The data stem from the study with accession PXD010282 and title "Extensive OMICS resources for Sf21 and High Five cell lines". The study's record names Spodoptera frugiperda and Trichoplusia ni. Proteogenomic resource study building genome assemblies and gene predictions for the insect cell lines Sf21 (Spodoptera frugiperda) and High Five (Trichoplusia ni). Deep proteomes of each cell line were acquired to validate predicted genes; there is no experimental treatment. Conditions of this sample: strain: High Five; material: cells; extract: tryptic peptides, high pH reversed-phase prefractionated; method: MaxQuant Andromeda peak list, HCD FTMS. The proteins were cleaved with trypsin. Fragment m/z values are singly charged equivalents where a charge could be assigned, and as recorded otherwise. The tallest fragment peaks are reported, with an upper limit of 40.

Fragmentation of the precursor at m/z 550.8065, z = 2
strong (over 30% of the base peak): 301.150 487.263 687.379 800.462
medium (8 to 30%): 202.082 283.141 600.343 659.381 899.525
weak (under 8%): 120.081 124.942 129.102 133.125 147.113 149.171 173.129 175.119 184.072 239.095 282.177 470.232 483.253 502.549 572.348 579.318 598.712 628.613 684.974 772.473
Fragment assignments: 175.119 [y1] | 184.072 [b2-H2O] | 202.082 [b2] | 283.141 [b3-H2O] | 301.150 [b3] | 470.232 [y4-NH3] | 483.253 [b5-H2O] | 487.263 [y4] | 600.343 [y5] | 687.379 [y6] | 800.462 [y7] | 899.525 [y8]
Plausible peptides:
1. NSVLSLPQSR - 99%
Modified residues: none
Error: -0.1 ppm
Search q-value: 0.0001
Precursor neutral mass: 1099.598 Da
Stretches of unproven order: N1-S2, P7-S9